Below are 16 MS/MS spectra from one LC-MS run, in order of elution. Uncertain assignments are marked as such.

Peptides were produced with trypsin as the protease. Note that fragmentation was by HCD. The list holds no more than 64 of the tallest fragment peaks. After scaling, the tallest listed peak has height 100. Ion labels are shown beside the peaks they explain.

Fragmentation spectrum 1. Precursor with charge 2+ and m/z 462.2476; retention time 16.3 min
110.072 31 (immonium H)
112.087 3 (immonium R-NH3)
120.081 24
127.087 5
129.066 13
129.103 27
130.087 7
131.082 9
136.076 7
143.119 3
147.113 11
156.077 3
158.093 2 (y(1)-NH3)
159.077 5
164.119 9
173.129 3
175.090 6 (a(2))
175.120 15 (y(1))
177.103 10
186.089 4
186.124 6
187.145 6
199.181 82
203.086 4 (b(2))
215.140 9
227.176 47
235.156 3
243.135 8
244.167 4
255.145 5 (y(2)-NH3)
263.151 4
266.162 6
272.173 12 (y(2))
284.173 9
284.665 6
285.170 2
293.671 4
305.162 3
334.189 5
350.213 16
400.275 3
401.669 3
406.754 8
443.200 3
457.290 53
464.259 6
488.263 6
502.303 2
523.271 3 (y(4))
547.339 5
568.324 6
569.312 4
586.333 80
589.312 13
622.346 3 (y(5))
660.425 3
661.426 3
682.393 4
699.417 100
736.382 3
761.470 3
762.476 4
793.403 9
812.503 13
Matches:
1) MAVVHNPR (uncertain, 60%)

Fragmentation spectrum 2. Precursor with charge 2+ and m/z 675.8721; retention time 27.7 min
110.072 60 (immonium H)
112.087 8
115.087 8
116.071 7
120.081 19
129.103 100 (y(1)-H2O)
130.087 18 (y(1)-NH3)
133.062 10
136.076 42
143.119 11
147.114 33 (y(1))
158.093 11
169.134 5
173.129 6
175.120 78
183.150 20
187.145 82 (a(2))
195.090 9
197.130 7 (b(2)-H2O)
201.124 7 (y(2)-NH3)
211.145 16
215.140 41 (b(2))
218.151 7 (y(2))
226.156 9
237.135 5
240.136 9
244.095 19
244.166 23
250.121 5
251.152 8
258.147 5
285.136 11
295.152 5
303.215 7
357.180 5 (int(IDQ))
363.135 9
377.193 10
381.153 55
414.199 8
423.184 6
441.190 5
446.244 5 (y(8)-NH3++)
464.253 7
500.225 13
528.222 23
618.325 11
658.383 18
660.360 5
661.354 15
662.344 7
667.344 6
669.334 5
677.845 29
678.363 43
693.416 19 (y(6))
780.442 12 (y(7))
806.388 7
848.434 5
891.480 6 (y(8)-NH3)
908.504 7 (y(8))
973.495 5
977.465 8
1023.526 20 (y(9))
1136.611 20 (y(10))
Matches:
1) TIIDQSPHQLAK (secure, 98%)
Modified residues: none; Precursor error: -0.5 ppm; Matched intensity: 40%; Order taken from the database: T1-I2, P7-L10

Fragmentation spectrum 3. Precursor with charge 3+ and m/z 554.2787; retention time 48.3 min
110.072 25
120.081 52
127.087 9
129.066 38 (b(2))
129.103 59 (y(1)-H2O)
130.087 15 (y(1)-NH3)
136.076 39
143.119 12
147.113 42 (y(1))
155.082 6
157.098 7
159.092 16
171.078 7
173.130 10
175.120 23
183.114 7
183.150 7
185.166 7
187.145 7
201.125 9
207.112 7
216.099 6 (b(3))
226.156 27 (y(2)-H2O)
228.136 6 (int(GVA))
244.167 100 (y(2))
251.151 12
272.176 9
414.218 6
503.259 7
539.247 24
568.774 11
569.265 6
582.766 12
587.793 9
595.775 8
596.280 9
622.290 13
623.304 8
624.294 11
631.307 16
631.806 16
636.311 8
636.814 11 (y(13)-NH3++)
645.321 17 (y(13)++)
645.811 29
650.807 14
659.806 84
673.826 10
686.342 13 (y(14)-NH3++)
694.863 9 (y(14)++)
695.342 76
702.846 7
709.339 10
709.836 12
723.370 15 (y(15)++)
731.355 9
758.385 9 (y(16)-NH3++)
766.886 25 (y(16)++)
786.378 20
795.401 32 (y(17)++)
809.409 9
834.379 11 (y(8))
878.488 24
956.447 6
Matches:
1) AGSGVATLGLPDSPGVPK, carrying a calcium ion in place of two protons (+37.947 Da) at an undetermined site (uncertain, 40%)

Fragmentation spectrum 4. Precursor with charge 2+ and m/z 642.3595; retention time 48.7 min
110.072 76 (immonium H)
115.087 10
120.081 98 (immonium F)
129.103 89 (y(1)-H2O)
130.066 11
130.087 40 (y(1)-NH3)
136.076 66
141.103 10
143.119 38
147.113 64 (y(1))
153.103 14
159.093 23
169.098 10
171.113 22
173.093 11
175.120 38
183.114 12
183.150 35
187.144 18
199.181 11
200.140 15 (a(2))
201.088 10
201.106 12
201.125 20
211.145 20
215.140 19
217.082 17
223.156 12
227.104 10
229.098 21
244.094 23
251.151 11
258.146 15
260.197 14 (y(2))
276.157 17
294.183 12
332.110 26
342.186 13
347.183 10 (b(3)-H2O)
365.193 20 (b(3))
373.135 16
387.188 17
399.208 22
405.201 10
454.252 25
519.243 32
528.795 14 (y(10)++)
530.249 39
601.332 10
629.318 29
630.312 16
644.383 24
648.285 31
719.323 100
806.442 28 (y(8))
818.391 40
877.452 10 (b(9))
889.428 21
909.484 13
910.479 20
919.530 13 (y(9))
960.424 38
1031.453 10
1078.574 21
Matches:
1) NLHIGDGVAFLK (secure, 99%)
Modified residues: none; Precursor error: +0.8 ppm; Matched intensity: 31%; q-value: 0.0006; Order taken from the database: N1-L2, G5-A9

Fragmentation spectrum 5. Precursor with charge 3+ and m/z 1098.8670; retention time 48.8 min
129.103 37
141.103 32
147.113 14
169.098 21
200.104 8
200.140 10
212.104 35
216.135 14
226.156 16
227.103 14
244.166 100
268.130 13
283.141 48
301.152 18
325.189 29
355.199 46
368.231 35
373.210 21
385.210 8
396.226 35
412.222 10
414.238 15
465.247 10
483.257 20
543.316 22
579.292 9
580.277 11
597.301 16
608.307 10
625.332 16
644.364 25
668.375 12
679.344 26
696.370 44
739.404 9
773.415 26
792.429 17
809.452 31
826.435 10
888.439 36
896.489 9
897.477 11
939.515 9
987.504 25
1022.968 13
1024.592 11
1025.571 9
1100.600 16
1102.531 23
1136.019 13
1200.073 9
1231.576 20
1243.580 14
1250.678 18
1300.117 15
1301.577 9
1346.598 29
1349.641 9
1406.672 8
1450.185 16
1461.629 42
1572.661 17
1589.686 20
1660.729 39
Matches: unassigned

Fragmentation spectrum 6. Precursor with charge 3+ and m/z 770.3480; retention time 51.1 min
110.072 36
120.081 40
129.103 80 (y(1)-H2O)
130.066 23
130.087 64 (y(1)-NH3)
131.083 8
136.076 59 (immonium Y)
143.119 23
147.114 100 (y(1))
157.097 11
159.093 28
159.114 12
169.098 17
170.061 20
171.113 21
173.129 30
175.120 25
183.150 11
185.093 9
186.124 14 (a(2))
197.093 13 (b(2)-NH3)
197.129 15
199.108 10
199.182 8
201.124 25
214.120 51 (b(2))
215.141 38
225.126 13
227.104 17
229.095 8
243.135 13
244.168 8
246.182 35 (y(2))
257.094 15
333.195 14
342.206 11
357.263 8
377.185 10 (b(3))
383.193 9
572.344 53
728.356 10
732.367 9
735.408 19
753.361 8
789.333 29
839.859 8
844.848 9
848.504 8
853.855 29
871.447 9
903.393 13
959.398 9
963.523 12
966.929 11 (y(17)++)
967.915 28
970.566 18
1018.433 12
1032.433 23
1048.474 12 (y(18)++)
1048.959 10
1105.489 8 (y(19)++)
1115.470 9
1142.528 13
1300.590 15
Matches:
1) VNYANVSTNNYALDEVEEVK plus a potassium ion in place of a proton (+37.956 Da), site not determined (uncertain, 40%)

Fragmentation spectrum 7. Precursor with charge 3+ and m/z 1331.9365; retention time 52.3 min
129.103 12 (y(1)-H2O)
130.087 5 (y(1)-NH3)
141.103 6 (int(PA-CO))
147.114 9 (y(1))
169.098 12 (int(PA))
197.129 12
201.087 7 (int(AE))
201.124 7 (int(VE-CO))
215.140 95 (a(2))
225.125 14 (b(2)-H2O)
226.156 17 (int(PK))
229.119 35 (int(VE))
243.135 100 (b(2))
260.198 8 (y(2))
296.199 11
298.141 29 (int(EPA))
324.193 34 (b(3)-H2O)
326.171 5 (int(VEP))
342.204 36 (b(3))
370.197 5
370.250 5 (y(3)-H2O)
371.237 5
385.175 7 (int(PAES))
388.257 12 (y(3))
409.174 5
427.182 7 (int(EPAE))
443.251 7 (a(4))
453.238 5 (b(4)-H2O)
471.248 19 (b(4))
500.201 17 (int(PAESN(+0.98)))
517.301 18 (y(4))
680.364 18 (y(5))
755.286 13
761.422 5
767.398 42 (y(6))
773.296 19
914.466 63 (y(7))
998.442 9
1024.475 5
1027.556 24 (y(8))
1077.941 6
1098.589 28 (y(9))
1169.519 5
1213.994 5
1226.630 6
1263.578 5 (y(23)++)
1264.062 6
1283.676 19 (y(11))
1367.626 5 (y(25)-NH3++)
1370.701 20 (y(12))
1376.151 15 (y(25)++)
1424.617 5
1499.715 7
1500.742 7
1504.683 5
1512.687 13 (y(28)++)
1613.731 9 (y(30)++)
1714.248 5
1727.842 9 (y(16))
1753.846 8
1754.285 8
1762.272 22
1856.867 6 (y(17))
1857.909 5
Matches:
1) EIVEPAESN(+0.98)GSEPKPEAEQDEGGNESGQAIFSYEQLK (probable, 90%)
Modified residues: deamidation on N9; Precursor error: -1.2 ppm; Matched intensity: 81%; Order taken from the database: E1-I2, P5-E7, S8-N9, G10-E12, P13-K14, P15-D20, G22-E25, G27-Q28

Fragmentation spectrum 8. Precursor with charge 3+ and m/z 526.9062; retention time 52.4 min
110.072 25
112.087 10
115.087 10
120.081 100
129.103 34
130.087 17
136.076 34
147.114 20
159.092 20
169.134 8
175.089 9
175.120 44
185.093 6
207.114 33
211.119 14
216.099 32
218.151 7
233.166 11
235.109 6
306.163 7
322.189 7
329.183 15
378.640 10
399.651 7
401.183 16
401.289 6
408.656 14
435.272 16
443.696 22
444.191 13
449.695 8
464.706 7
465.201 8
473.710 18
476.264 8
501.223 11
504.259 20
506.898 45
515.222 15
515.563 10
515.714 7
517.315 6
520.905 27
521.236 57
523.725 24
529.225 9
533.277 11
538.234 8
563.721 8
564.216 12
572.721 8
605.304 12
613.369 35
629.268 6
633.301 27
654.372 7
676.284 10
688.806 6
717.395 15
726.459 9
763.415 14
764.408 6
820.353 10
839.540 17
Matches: unidentified

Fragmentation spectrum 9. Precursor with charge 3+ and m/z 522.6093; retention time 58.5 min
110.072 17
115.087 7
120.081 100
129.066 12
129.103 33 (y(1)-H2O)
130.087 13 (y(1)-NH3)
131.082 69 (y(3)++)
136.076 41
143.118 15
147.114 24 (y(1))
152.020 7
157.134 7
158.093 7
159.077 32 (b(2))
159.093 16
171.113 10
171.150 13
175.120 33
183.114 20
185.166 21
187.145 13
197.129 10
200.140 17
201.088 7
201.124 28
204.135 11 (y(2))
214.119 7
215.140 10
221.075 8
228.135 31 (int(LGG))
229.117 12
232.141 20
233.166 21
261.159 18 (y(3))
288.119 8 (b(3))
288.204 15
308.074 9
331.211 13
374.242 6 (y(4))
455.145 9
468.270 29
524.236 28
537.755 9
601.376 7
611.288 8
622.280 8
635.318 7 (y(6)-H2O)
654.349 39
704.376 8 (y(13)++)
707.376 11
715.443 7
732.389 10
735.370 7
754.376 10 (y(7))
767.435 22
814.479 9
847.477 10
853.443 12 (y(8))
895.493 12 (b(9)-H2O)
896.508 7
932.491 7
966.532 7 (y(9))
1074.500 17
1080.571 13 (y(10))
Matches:
1) SAEVVNLVTQELGGK and a sodium ion in place of a proton (+21.982 Da), position not fixed by the fragments (probable, 90%)

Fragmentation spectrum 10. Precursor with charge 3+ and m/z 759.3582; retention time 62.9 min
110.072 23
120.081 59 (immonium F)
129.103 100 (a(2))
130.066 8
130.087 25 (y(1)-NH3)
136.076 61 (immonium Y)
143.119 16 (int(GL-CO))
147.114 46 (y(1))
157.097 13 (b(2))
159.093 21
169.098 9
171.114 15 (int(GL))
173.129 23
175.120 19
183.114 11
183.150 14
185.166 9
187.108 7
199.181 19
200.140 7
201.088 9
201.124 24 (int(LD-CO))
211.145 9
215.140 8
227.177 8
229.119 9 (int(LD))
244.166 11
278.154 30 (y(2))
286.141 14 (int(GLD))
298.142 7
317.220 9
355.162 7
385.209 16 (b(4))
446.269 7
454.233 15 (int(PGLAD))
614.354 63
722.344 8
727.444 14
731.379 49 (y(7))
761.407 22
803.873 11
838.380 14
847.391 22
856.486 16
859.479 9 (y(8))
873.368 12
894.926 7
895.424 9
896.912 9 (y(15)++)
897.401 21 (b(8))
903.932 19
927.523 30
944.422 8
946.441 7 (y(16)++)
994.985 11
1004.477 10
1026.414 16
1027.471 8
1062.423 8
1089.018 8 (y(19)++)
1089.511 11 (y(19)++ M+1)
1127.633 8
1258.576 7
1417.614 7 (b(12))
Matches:
1) VGLDVFEDEPYMKPGLADMK with a sodium ion in place of a proton (+21.982 Da) (unlocalised) (uncertain, 40%)

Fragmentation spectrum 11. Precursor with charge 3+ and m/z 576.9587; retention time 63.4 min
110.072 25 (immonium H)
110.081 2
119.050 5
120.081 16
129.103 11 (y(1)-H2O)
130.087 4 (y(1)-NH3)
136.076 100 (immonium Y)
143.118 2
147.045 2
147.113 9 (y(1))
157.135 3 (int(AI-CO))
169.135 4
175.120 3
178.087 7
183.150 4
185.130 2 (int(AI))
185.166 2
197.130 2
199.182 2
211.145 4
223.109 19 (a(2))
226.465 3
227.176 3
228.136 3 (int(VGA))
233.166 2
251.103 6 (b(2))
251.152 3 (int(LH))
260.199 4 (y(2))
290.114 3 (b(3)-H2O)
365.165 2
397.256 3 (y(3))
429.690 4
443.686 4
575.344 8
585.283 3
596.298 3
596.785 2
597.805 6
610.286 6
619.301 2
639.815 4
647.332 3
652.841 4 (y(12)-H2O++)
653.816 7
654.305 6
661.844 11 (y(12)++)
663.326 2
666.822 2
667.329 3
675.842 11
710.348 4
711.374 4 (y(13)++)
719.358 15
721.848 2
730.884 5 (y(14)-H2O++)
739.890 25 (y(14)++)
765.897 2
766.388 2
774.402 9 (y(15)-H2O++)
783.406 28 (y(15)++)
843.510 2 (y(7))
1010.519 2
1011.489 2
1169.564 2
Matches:
1) YSGVGAAIEYAVLHLK and a calcium ion in place of two protons (+37.947 Da), position not fixed by the fragments (probable, 90%)

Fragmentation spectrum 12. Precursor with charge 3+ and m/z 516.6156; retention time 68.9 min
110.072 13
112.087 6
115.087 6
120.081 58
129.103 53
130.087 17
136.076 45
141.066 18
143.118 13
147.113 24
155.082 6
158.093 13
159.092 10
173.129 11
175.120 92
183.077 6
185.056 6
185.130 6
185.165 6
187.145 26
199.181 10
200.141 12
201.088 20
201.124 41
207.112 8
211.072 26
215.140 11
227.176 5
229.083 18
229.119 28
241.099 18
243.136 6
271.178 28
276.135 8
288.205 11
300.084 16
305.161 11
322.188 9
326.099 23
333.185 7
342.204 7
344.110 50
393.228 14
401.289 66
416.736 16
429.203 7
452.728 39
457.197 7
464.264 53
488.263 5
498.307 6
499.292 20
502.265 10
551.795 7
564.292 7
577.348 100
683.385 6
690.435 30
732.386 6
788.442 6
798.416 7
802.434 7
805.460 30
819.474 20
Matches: none found

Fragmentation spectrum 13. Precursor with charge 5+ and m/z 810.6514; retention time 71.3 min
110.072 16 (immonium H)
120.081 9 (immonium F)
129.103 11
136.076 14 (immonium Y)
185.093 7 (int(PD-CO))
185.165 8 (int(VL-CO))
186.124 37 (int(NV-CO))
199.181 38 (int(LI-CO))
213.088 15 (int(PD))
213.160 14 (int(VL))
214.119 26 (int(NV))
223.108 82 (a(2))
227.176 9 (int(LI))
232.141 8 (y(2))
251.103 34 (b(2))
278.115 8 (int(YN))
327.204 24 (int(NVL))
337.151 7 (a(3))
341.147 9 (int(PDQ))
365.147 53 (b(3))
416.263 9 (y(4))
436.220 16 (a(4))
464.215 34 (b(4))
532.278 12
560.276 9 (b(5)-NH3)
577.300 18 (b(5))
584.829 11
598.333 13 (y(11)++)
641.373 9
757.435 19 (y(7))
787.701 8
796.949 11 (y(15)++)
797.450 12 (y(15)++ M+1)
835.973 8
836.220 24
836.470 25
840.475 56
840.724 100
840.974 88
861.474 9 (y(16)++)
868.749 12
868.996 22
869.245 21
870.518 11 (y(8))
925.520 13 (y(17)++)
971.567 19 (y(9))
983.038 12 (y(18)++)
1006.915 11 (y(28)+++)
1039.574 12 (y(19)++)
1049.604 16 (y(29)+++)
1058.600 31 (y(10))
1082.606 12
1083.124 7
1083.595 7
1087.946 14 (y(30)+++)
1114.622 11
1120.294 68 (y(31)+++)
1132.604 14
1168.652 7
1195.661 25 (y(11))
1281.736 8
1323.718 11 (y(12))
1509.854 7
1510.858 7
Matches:
1) SYNVLIPDQGIALRGLFIIDKEGVIQHSTINNLAIGR picked at isotope +1 (probable, 90%)
2) SYNVLIPDQ(+0.98)GIALRGLFIIDKEGVIQHSTINNLAIGR (outside chance, 10%)
Modified residues: none; Matched intensity: 62%; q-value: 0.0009; Order taken from the database: S1-Y2, G10-I18, G23-I25, N31-L33, A34-I35, G36-R37

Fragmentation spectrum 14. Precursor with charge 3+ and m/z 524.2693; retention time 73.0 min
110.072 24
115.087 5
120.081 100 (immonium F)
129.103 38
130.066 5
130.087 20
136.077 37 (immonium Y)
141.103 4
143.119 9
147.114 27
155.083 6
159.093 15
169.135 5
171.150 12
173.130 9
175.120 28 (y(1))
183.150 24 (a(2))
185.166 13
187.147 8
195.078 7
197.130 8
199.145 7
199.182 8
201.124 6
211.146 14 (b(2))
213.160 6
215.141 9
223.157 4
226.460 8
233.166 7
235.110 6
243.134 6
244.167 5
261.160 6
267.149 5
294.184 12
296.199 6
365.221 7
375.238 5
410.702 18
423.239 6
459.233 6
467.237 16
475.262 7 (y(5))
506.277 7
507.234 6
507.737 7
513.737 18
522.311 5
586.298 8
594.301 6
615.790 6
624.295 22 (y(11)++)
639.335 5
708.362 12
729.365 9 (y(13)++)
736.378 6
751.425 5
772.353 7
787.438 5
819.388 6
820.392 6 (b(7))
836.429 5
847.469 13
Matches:
1) IPIPVFDIYGVGSR and a calcium ion in place of two protons (+37.947 Da), position not fixed by the fragments (uncertain, 40%)

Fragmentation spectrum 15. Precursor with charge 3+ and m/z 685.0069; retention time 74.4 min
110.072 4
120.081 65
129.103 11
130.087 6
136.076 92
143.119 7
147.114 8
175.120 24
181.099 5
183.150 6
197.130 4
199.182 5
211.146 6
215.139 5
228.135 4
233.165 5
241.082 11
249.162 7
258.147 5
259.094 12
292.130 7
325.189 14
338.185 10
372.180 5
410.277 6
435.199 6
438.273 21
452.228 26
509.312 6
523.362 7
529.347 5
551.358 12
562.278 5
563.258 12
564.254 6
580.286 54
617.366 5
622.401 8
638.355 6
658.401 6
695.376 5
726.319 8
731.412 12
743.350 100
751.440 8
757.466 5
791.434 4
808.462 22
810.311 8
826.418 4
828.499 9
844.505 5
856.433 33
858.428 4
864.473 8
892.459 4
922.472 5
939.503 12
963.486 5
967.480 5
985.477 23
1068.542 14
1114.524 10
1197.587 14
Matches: no reliable match

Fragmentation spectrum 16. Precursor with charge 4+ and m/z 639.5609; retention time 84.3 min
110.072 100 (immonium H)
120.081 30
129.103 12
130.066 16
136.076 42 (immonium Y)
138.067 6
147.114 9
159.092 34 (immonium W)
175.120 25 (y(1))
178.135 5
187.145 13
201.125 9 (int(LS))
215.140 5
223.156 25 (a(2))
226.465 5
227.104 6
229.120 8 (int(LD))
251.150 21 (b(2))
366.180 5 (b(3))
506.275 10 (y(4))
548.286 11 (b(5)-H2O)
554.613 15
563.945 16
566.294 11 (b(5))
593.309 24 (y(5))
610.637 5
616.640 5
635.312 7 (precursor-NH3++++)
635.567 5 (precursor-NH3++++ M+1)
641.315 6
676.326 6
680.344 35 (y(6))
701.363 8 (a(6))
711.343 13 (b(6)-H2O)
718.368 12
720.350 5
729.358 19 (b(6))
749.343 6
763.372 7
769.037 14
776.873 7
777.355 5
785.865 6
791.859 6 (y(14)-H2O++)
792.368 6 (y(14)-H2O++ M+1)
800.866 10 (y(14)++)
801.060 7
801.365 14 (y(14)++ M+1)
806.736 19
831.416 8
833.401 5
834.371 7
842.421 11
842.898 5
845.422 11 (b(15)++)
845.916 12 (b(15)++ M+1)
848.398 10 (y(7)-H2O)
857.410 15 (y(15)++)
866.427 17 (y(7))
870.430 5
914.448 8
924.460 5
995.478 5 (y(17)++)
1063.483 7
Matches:
1) HLDLSYLLSNVGLPEWSSSMIR with a calcium ion in place of two protons (+37.947 Da); the site is not settled (uncertain, 45%)
2) HLDLSYILSNVGLPEWSSSMIR with a calcium ion in place of two protons (+37.947 Da); the site is not settled (uncertain, 45%)